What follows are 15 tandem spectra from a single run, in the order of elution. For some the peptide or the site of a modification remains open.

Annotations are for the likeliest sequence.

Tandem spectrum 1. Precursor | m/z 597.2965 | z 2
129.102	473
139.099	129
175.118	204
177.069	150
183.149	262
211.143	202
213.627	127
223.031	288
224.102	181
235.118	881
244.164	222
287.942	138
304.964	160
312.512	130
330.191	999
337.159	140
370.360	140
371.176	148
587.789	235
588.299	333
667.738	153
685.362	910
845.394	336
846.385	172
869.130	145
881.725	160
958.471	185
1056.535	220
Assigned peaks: y1 +R at 175.118, y6 at 588.299, y7 +P at 685.362, y8 +C[Carbamidomethyl] at 845.394, y9 +L at 958.471, b2 +HP at 235.118, b3-H2O at 330.191, precursor-H2O(2+) at 587.789, int(PL-CO) at 183.149, int(PL) at 211.143, int(PLC[Carbamidomethyl]) at 371.176
Rank 1: HPLC[Carbamidomethyl]PGTSPAR as its M+1 isotope
Match confidence: 99%
Mods: carbamidomethylation on C4 | Formula: C50H81N17O15S | Protein match: Ankyrin repeat and BTB/POZ domain-containing protein 2 (Abtb2, Q7TQI7)

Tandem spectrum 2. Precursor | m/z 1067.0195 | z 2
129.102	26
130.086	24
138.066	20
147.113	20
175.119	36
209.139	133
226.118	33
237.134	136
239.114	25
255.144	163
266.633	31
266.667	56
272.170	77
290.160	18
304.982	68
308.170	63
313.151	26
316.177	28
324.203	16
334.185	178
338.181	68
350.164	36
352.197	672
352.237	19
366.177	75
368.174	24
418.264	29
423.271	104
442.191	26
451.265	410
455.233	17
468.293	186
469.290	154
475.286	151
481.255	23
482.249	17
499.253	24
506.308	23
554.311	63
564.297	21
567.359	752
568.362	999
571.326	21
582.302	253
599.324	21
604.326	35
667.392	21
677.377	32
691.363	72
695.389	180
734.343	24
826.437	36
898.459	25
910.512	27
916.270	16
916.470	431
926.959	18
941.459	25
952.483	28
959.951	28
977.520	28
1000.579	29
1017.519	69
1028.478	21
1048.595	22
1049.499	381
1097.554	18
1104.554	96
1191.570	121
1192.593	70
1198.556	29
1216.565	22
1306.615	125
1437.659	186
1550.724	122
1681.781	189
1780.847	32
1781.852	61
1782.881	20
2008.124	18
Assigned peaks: y1 +K at 147.113, y4 +GTI at 418.264, y5 +G at 475.286, y6 +E at 604.326, y7 +S at 691.363, y9 +PQ at 916.470, y10 +T at 1017.519, y11 +S at 1104.554, y12 +S at 1191.570, y13 +D at 1306.615, y14 +M at 1437.659, y15 +L at 1550.724, y16 +M at 1681.781, y17 +V at 1780.847, b3 +LTH at 352.197, b4 +V at 451.265, b5 +M at 582.302, b6 +L at 695.389, b7 +M at 826.437, b8 +D at 941.459, b9 +S at 1028.478, b11 +ST at 1216.565, y1-H2O at 129.102, y1-NH3 at 130.086, y9-H2O at 898.459, b3-H2O at 334.185, b5-H2O at 564.297, b6-H2O at 677.377, b11-H2O at 1198.556, a3 at 324.203, a4 at 423.271, a5 at 554.311, a6 at 667.392, int(HV-CO) at 209.139, int(PQ) at 226.118, int(HV) at 237.134, int(TH) at 239.114, int(PQS) at 313.151, int(THV) at 338.181, int(HVM) at 368.174, int(PQSE) at 442.191, int(HVML) at 481.255, y17 isotope at 1781.852
Rank 1: LTHVMLMDSSTPQSEGGTIK as its M+1 isotope
Match confidence: 99%
Mods: none | Formula: C89H150N24O32S2 | Protein match: Lysine-specific demethylase 3B (Kdm3b, Q6ZPY7)

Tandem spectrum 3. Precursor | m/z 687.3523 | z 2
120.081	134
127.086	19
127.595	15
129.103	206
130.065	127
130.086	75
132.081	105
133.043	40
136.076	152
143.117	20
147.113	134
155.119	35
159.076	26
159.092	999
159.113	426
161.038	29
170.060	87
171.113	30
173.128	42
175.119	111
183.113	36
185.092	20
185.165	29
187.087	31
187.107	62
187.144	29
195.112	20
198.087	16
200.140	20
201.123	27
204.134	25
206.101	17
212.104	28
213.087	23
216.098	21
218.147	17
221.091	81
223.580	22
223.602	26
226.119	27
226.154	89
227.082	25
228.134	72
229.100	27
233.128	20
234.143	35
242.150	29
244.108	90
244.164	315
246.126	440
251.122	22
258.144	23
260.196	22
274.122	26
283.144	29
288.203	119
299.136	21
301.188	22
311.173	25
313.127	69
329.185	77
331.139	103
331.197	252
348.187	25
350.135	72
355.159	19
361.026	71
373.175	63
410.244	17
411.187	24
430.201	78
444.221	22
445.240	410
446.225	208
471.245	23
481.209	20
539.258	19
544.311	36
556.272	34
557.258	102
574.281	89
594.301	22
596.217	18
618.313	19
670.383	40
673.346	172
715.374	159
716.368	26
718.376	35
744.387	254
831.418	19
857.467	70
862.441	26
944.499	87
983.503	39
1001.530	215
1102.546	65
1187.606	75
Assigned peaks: y1 +K at 147.113, y2 +P at 244.164, y3 +S at 331.197, y4 +N[Deamidated] at 446.225, y5 +Q at 574.281, y6 +V at 673.346, y7 +A at 744.387, y8 +L at 857.467, y9 +S at 944.499, y10 +G at 1001.530, y11 +W at 1187.606, y11(2+) at 594.301, b2 +SV at 187.107, b4 +WG at 430.201, y1-H2O at 129.103, y1-NH3 at 130.086, y2-H2O at 226.154, y5-H2O at 556.272, y5-NH3 at 557.258, y10-H2O at 983.503, a2 at 159.113, int(AV-CO) at 143.117, int(AV) at 171.113, int(SL-CO) at 173.128, int(SL-H2O) at 183.113, int(SP) at 185.092, int(VQ-CO) at 200.140, int(SL) at 201.123, int(VQ) at 228.134, int(WG) at 244.108, int(GSL) at 258.144, int(WGS-H2O) at 313.127, int(WGS) at 331.139, int(WGSL) at 444.221, imm. W at 159.092
Rank 1: SVWGSLAVQN[Deamidated]SPK
Match confidence: 98%
Mods: deamidation on N10 | Formula: C61H96N16O20 | Protein match: Negative elongation factor E (Nelfe, P19426)

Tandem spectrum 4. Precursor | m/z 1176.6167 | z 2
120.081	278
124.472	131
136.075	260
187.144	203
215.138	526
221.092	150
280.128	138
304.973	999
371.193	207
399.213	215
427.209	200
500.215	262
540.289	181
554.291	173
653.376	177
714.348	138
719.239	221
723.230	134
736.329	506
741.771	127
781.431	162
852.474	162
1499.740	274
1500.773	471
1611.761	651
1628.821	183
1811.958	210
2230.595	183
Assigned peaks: y18 at 1811.958, b4 at 427.209, b5 +L at 540.289, b6 +L at 653.376, b8 +AG at 781.431, b9 +A at 852.474, a4 at 399.213, imm. F at 120.081
Rank 1: FAAHLLAGAPSEGSEALKPELSR as its M+1 isotope
Match confidence: 60%

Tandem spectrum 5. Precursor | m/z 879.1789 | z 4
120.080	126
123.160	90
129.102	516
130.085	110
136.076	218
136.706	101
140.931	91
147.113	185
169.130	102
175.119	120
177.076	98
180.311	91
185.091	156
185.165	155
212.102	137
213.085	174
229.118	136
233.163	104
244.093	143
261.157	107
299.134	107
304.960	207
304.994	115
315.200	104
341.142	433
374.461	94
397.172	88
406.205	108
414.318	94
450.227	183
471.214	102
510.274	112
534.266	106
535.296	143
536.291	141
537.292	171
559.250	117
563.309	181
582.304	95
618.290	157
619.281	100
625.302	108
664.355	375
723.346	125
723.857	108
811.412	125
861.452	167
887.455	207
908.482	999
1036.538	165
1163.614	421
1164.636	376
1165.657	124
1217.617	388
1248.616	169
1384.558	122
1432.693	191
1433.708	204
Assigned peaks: y1 +R at 175.119, y4 +STS at 450.227, y5 +L at 563.309, y6 +T at 664.355, y8 +PF at 908.482, y9 +Q at 1036.538, y11 +PD at 1248.616, y13 +PS at 1432.693, b8 at 887.455, b13(2+) at 723.346, b15-H2O(2+) at 811.412, int(PSN) at 299.134, int(PDQ) at 341.142, int(PSPD) at 397.172, int(PPPN) at 406.205, int(PPPNQ) at 534.266, int(PSNLM[Oxidation]) at 559.250, imm. F at 120.080, y13 isotope at 1433.708
Rank 1: AKDKESLDPSNLM[Oxidation]PPPNQTPSPDQPFTLSTSR as its M+2 isotope
Match confidence: 85%
Mods: oxidation on M13 | Formula: C150H239N41O54S | Protein match: Holocytochrome c-type synthase (Hccs, P53702)

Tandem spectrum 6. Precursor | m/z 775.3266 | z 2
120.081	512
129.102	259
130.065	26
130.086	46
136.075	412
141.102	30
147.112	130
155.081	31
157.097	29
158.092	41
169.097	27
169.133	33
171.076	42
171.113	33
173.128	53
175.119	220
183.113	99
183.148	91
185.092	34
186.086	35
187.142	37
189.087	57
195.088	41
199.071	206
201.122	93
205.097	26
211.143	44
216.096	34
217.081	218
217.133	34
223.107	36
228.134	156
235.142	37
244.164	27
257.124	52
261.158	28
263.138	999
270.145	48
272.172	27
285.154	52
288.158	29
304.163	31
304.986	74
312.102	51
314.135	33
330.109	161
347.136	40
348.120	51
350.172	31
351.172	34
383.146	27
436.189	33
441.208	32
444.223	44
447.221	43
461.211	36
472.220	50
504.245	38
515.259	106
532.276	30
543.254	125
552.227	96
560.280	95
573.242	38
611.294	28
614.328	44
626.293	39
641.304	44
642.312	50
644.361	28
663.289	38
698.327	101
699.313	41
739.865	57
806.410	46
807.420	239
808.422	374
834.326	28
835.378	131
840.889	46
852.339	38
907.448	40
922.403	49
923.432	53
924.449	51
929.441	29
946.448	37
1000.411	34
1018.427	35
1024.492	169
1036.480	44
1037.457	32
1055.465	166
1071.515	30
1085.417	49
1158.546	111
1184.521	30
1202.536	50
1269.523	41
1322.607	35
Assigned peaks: y2 +PF at 263.138, y3 +S at 350.172, y4 +P at 447.221, y5 +G at 504.245, y6 +H at 641.304, y7 +G at 698.327, y8 +H at 835.378, y10 +GY at 1055.465, y11 +F at 1202.536, b2 +ES at 217.081, b3 +M at 348.120, b7 at 852.339, b10(2+) +GHG at 552.227, y10-H2O at 1037.457, y11-H2O at 1184.521, b2-H2O at 199.071, b3-H2O at 330.109, b7-H2O at 834.326, b10-H2O at 1085.417, b12-H2O at 1269.523, a2 at 189.087, int(GP) at 155.081, int(PS-CO) at 157.097, int(PS) at 185.092, int(HG) at 195.088, int(FG) at 205.097, imm. F at 120.081, imm. Y at 136.075
Rank 1: ESMFGYHGHGPSPF
Match confidence: 99%
Mods: none | Formula: C71H92N18O20S | Protein match: DNA polymerase delta catalytic subunit (Pold1, P52431) | Termini: one end was not made by the enzyme

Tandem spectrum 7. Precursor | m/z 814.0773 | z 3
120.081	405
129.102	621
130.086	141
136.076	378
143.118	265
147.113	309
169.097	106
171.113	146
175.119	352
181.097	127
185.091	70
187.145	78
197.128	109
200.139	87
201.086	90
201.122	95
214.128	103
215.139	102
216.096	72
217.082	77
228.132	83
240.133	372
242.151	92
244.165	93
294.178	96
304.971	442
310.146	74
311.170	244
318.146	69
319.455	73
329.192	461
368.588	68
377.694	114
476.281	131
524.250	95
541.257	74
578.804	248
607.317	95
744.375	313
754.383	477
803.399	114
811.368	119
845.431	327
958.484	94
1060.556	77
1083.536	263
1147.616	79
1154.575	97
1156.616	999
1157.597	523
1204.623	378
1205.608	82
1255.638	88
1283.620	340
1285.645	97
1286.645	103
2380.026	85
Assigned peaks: y1 +R at 175.119, y4 +SIT at 476.281, y5 +M at 607.317, y6 +H at 744.375, y7 +T at 845.431, y10 +PTL at 1156.616, y10(2+) at 578.804, y11 +E at 1285.645, b2 +GR at 214.128, b8 at 754.383, b8(2+) at 377.694, b11 +LSE at 1083.536, b12 +A at 1154.575, b13 +E at 1283.620, int(PVSAAD) at 541.257, y11 isotope at 1286.645
Rank 1: GRPVSAADLSEAEPTLTHMSITR as its M+1 isotope
Match confidence: 90%
Mods: none | Formula: C102H171N31O36S | Protein match: NAD-dependent protein deacetylase sirtuin-7 (Sirt7, Q8BKJ9)

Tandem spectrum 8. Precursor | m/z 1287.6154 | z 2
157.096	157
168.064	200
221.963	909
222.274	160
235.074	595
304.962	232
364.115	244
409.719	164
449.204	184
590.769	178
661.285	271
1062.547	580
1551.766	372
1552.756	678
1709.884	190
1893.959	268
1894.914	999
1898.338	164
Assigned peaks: y9 at 1062.547, y13 at 1551.766, b2 +M[Oxidation]S at 235.074, b3 +E at 364.115, b6-H2O at 661.285
Rank 1: M[Oxidation]SEITTPSSAPYTQPLSSNEIFR as its M+2 isotope
Match confidence: 55%

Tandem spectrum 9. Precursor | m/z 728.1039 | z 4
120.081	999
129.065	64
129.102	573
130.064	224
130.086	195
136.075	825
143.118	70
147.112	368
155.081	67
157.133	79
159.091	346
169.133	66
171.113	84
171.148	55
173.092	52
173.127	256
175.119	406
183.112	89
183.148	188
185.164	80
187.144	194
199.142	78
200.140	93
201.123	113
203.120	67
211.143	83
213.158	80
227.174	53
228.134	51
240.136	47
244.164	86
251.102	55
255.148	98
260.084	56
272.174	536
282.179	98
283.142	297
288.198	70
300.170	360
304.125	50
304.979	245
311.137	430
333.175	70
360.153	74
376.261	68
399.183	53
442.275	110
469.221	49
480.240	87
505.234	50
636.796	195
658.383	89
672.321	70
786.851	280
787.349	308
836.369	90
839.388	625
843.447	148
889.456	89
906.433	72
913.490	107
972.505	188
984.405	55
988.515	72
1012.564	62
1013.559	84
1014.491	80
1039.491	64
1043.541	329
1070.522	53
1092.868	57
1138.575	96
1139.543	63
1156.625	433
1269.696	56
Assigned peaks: y1 +K at 147.112, y3 +GE at 333.175, y4 +F at 480.240, y7 +PFD at 839.388, y9 +TV at 1039.491, y10 +V at 1138.575, b10 at 1070.522, b12(2+) +SD at 636.796, b13(2+) +A at 672.321, b15(2+) +ND at 786.851, b16(2+) +V at 836.369, y1-H2O at 129.102, y1-NH3 at 130.086, b11-H2O at 1139.543, int(PFD) at 360.153, imm. F at 120.081, b15(2+) isotope at 787.349
Rank 1: M[Oxidation]KETAHSVLGSDANDVVVTVPFDFGEK as its M+1 isotope
Match confidence: 90%
Mods: oxidation on M1 | Formula: C127H198N32O44S | Protein match: Heat shock 70 kDa protein 14 (Hspa14, Q99M31)

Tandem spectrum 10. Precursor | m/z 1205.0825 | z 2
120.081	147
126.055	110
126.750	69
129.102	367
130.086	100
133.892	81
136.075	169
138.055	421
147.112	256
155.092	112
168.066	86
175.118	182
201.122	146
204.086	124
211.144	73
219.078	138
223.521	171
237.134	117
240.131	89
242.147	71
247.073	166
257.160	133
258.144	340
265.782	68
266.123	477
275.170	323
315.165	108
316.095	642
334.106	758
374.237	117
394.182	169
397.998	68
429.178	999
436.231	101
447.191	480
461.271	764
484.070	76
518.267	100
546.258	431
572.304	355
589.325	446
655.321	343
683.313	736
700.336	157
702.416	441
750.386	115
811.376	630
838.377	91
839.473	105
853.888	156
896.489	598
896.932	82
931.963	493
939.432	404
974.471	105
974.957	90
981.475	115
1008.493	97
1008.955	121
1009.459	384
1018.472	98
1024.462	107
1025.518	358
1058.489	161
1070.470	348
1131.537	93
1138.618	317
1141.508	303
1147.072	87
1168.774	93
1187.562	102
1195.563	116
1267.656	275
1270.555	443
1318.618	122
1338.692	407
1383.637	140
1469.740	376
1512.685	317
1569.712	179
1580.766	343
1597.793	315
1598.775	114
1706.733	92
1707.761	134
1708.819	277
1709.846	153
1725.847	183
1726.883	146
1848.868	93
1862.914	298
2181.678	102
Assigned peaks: y1 +K at 147.112, y2 +Q at 275.170, y3 +V at 374.237, y4 +S at 461.271, y5 +Q at 589.325, y6 +L at 702.416, y7 +H at 839.473, y8 +G at 896.489, y9 +E at 1025.518, y10 +L at 1138.618, y11 +E at 1267.656, y12 +A at 1338.692, y13 +M at 1469.740, y14 +Q at 1597.793, y15 +Q at 1725.847, y16 +H at 1862.914, y16(2+) at 931.963, y20(2+) at 1147.072, b2 +DM at 247.073, b3 +S at 334.106, b4 +L at 447.191, b5 +V at 546.258, b6 +H at 683.313, b7 +Q at 811.376, b8 +Q at 939.432, b9 +M at 1070.470, b10 +A at 1141.508, b11 +E at 1270.555, b12 +L at 1383.637, b13 +E at 1512.685, b14 +G at 1569.712, b15 +H at 1706.733, b15(2+) at 853.888, b17(2+) +LQ at 974.471, b20(2+) +SVQ at 1131.537, y1-H2O at 129.102, y1-NH3 at 130.086, y2-H2O at 257.160, y2-NH3 at 258.144, y5-NH3 at 572.304, y9-NH3 at 1008.493, y14-NH3 at 1580.766, y15-NH3 at 1708.819, b3-H2O at 316.095, b4-H2O at 429.178, b18-H2O(2+) at 1008.955, b18-NH3(2+) at 1009.459, b19-H2O(2+) at 1058.489, a2 at 219.078, a5 at 518.267, a6 at 655.321, precursor-H2O(2+) at 1195.563, int(SL) at 201.122, int(VH) at 237.134, int(HQ) at 266.123, int(QSV) at 315.165, int(HQQ) at 394.182, int(GHLQ) at 436.231
Rank 1: DMSLVHQQMAELEGHLQSVQK as its M+1 isotope
Match confidence: 99%
Mods: none | Formula: C101H166N30O34S2 | Protein match: Golgin subfamily A member 3 (Golga3, P55937)

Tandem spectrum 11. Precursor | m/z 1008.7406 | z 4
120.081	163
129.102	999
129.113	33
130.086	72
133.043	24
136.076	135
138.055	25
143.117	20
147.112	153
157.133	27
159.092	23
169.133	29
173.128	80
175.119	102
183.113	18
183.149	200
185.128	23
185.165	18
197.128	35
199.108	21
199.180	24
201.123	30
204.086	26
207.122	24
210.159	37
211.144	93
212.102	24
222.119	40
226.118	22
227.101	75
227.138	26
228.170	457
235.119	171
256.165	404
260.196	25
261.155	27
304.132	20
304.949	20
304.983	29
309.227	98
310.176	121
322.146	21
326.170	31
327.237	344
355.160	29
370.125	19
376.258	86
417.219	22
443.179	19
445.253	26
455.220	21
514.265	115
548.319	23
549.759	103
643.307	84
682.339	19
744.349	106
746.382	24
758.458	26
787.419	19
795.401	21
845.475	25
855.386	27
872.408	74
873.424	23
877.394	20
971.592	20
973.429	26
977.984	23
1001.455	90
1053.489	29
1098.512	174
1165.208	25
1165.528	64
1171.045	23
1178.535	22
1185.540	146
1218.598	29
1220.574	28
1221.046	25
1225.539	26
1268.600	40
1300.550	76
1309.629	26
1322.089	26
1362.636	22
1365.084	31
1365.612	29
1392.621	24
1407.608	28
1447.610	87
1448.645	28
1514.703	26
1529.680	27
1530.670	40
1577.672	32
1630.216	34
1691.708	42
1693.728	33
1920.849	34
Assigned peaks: y1 +K at 147.112, y2 +Y at 310.176, y4 +GF at 514.265, y5 +E at 643.307, y6 +T at 744.349, y7 +Q at 872.408, y8 +E at 1001.455, y9 +P at 1098.512, y9(2+) at 549.759, y10 +S at 1185.540, y11 +D at 1300.550, y12 +F at 1447.610, y14 +DE at 1691.708, y16 +TK at 1920.849, y23(2+) at 1365.084, y26(2+) +LSE at 1529.680, b2 +VK at 228.170, b3 +V at 327.237, b9 at 971.592, y1-H2O at 129.102, y1-NH3 at 130.086, y7-NH3 at 855.386, b2-H2O at 210.159, b2-NH3 at 211.144, b3-H2O at 309.227, int(VP-CO) at 169.133, int(SI-CO) at 173.128, int(SI-H2O) at 183.113, int(VP) at 197.128, int(PE-CO) at 199.108, int(SI) at 201.123, int(PH-CO) at 207.122, int(PE) at 227.101, int(PH) at 235.119, int(PEQ) at 355.160, int(PLPH) at 445.253, int(PHSIL) at 548.319, imm. F at 120.081, imm. C(cam) at 133.043, imm. Y at 136.076
Rank 1: VKVPLPHSILSESSDVC[Carbamidomethyl]LFTKDEFDSPEQTEGFYK as its M+3 isotope
Match confidence: 99%
Mods: carbamidomethylation on C17 | Formula: C181H274N42O60S | Protein match: Ribosomal L1 domain-containing protein 1 (Rsl1d1, Q8BVY0)

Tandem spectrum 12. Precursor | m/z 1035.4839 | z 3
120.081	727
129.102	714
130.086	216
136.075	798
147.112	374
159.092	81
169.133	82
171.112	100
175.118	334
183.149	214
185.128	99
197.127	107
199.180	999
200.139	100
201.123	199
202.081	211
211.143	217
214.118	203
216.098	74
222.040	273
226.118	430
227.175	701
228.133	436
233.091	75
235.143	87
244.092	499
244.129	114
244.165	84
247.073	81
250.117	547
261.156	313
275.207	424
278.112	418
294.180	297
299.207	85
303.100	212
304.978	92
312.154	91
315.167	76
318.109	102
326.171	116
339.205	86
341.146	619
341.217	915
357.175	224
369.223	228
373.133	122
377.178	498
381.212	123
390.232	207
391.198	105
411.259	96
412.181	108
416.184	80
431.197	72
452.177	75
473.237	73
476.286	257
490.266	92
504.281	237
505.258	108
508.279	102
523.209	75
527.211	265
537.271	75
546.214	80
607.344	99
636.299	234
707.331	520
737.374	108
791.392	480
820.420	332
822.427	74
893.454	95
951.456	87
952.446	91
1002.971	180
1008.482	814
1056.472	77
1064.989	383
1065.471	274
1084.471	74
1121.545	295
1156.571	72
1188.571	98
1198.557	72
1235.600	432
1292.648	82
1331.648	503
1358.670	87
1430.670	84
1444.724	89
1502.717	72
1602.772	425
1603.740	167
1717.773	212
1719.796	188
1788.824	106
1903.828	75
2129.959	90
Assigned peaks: y1 +K at 147.112, y2 +K at 275.207, y3 +D at 390.232, y4 +D at 505.258, y5 +M at 636.299, y6 +A at 707.331, y7 +L at 820.420, y8 +M at 951.456, y9 +G at 1008.482, y11 +NL at 1235.600, y14 +GYF at 1602.772, y15 +N[Deamidated] at 1717.773, y16 +A at 1788.824, y17 +D at 1903.828, y19(2+) +PQ at 1064.989, b2 +LL at 227.175, b3 +N at 341.217, b4 +Y at 504.281, y1-H2O at 129.102, y1-NH3 at 130.086, y4-H2O(2+) at 244.129, y19-NH3(2+) at 1056.472, a2 at 199.180, a4 at 476.286, int(LG) at 171.112, int(LA) at 185.128, int(LN-CO) at 200.139, int(VN) at 214.118, int(NE-CO) at 216.098, int(PQ) at 226.118, int(LN) at 228.133, int(NE) at 244.092, int(MD) at 247.073, int(NY-CO) at 250.117, int(NY) at 278.112, int(AMD) at 318.109, int(PQD) at 341.146, int(NEE) at 373.133, int(NYV) at 377.178, int(LNY) at 391.198, int(PQDA) at 412.181, int(LAMD) at 431.197, int(LNYV) at 490.266, imm. F at 120.081, imm. Y at 136.075
Rank 1: LLNYVNEEPQDAN[Deamidated]GYFNLGMLAMDDKK as its M+1 isotope
Match confidence: 90%
Mods: deamidation on N13 | Formula: C136H207N33O46S2 | Protein match: Protein O-mannosyl-transferase TMTC3 (Tmtc3, Q8BRH0)

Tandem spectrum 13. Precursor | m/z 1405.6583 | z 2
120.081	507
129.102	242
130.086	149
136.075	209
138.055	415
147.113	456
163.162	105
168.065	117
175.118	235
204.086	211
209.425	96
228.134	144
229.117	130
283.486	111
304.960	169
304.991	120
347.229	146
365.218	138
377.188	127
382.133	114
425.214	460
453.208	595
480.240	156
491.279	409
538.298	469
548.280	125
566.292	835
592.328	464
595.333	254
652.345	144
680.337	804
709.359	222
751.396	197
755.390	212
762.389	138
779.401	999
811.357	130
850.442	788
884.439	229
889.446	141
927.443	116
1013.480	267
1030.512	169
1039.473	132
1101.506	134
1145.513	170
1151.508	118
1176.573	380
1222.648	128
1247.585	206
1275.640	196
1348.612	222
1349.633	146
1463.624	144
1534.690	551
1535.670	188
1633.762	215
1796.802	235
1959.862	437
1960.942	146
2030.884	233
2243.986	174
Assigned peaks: y1 +K at 147.113, y3 +SL at 347.229, y5 +GS at 491.279, y6 +T at 592.328, y7 +Y at 755.390, y8 +E at 884.439, y9 +E at 1013.480, y11 +FS at 1247.585, y12 +T at 1348.612, y14 +AD at 1534.690, y15 +V at 1633.762, y16 +Y at 1796.802, y17 +Y at 1959.862, y18 +A at 2030.884, b4 at 453.208, b5 +L at 566.292, b6 +N at 680.337, b7 +V at 779.401, b8 +A at 850.442, b10 +YY at 1176.573, b11 +V at 1275.640, y1-H2O at 129.102, y1-NH3 at 130.086, b5-H2O at 548.280, b7-NH3 at 762.389, b20-NH3(2+) at 1151.508, a4 at 425.214, a5 at 538.298, a6 at 652.345, int(LN) at 228.134, imm. F at 120.081, imm. Y at 136.075
Rank 1: VTDHLNVAYYVADTFSEEYTGSSLK as its M+1 isotope
Match confidence: 99%
Mods: none | Formula: C126H185N29O44 | Protein match: DnaJ homolog subfamily B member 12 (Dnajb12, Q9QYI4)

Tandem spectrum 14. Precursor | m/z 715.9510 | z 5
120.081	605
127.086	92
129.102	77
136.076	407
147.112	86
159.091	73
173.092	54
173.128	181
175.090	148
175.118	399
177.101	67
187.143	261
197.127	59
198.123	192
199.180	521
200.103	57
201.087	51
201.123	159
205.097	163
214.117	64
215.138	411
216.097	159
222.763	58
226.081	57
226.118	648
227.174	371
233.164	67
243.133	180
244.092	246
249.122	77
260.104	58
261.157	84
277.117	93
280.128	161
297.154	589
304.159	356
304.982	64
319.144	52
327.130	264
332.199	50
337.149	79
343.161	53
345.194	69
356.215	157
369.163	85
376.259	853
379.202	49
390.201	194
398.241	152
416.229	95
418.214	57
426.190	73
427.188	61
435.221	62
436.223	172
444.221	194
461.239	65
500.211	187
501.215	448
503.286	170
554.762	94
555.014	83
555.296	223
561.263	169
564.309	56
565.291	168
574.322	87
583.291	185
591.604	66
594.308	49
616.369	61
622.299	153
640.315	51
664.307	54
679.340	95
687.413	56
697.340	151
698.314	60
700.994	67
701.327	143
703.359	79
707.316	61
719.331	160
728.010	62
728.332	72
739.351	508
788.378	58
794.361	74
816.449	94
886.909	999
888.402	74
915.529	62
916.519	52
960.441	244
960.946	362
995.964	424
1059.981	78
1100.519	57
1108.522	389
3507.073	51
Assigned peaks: y1 +R at 175.118, y2 +E at 304.159, y4 +QE at 561.263, y11(2+) at 719.331, y14(2+) +PTH at 886.909, y14(3+) at 591.604, y15(2+) +F at 960.441, y16(2+) +A at 995.964, y16(3+) at 664.307, y17(2+) +Q at 1059.981, y18(2+) +P at 1108.522, y18(3+) at 739.351, b2 +IL at 227.174, b3 +E at 356.215, b4 +F at 503.286, b5 +L at 616.369, b6 +A at 687.413, b7 +E at 816.449, b8 +V at 915.529, a2 at 199.180, int(PQA) at 297.154, int(LEF) at 390.201, int(PQAF) at 444.221, int(EFLA) at 461.239, imm. F at 120.081, imm. Y at 136.076, y15(2+) isotope at 960.946
Rank 1: ILEFLAEVN[Deamidated]ETVPQAFPTHYEEALRDQEER as its M+1 isotope
Match confidence: 65%
Not ruled out: ILEFLAEVNETVPQAFPTHYEEALRDQEER as its M+2 isotope, probability 25%
Deamidation and a 13C precursor both add about 1 Da.
Protein match: Melanoma-associated antigen B4 (Mageb4, A2A9R3)

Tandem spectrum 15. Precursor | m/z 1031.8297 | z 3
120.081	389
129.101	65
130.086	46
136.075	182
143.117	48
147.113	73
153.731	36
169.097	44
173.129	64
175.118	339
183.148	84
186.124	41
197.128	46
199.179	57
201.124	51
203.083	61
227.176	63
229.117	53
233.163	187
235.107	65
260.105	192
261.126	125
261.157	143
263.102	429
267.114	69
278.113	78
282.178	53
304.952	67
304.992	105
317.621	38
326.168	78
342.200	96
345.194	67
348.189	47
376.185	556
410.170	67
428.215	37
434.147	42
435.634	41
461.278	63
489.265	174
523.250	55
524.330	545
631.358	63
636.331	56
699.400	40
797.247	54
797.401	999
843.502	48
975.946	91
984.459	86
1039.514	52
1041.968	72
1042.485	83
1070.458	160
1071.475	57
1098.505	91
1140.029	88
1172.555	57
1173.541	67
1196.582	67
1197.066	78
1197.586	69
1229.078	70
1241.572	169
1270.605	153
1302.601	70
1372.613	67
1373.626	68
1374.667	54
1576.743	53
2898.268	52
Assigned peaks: y1 +R at 175.118, y4 +HVL at 524.330, y13(2+) at 797.401, y16(2+) +QMD at 984.459, y17(2+) +D at 1041.968, y18(2+) +L at 1098.505, b2 +FD at 263.102, b3 +L at 376.185, b4 +L at 489.265, b5 +F at 636.331, y13-NH3 at 1576.743, y16-NH3(2+) at 975.946, a2 at 235.107, a3 at 348.189, int(IS-CO) at 173.129, int(LL-CO) at 199.179, int(IS) at 201.124, int(LL) at 227.176, int(DL) at 229.117, int(LF-CO) at 233.163, int(QM) at 260.105, int(IM[Oxidation]) at 261.126, int(LF) at 261.157, int(DLL) at 342.200, imm. F at 120.081
Rank 1: FDLLFIM[Oxidation]LDQMDPEQDREISDHVLR as its M+2 isotope
Match confidence: 90%
Mods: oxidation on M7 | Formula: C135H211N35O44S2 | Protein match: DNA replication licensing factor MCM3 (Mcm3, P25206)

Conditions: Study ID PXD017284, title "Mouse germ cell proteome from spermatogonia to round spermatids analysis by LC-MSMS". Sample from Mus musculus. Sample conditions: material: male germ cells; fraction: fraction 3. The digest was prepared with trypsin. Instrument: Q Exactive HF (fragmentation by HCD).